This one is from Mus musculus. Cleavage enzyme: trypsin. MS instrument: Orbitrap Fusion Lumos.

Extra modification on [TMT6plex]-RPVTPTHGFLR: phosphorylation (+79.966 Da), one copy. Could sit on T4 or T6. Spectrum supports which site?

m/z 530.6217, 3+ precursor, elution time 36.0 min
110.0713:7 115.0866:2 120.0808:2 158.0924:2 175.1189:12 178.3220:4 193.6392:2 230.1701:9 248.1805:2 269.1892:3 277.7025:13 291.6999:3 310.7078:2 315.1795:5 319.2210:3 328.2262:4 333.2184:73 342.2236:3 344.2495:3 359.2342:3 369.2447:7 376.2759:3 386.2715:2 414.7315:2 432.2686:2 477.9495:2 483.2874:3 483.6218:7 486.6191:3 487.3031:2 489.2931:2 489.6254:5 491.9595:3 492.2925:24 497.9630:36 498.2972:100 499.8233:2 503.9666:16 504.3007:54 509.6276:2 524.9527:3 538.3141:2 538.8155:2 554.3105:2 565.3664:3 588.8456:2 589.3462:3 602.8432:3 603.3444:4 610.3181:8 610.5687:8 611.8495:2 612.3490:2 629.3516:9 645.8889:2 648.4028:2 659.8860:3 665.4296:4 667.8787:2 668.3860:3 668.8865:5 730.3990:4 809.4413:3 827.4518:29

The fragment evidence, y6 at 730.3990 and y7 at 827.4518, agrees with T4 but not with T6. T4 is the modified position, so the peptide reads [TMT6plex]-RPVT[Phospho]PTHGFLR.

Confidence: firm
Ions assigned:
110.0713 imm. H
120.0808 imm. F
158.0924 y1-NH3
175.1189 y1
193.6392 b1²⁺
230.1701 cleaved tag
291.6999 b3²⁺
315.1795 y5²⁺
333.2184 b4-H3PO4²⁺
386.2715 b1
432.2686 b6-H3PO4²⁺
492.2925 y4
497.9630 p-H3PO4³⁺
565.3664 b3-NH3
602.8432 b9-H3PO4²⁺
603.3444 b9-H3PO4²⁺ 13C
629.3516 y5
665.4296 b4-H3PO4
730.3990 y6
809.4413 y7-H2O
827.4518 y7